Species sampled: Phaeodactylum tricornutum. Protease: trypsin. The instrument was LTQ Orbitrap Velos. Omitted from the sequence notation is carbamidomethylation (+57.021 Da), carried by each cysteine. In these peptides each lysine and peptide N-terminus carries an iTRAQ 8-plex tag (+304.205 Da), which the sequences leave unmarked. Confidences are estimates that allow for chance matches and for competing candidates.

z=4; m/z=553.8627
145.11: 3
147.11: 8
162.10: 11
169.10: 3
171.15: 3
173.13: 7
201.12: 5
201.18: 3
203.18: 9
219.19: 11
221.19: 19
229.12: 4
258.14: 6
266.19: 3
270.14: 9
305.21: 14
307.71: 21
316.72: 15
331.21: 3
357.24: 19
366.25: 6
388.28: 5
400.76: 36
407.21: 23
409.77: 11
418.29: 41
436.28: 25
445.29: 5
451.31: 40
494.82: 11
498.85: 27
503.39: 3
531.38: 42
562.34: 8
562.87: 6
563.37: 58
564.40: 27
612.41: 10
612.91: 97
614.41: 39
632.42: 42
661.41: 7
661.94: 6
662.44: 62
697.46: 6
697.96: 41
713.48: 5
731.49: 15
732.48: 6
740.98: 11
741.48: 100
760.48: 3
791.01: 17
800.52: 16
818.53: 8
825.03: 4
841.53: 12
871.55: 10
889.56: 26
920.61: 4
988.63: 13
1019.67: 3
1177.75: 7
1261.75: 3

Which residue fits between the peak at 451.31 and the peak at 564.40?
The step is 113.09; leucine or isoleucine (L/I) has residue mass 113.08 and matches it.

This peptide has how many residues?
12 amino acid residues.

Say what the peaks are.
173.13	int. TV-CO
201.12	int. TV
229.12	int. VE
258.14	int. VSA
305.21	tag ion
418.29	b1
451.31	y1
498.85	y3^2
503.39	a2
531.38	b2
562.34	int. EK
563.37	y4^2
564.40	y2
612.91	y5^2
614.41	b3-H2O
632.42	b3
661.41	int. VEK
662.44	y6^2
697.96	y7^2
713.48	b4-H2O
731.49	b4
741.48	y8^2
760.48	int. VVEK
791.01	y9^2
800.52	b5-H2O
818.53	b5
825.03	b10^2
841.53	y10^2
871.55	b6-H2O
889.56	b6
988.63	b7

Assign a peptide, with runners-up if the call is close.
LITVSAVVEKLK - 99%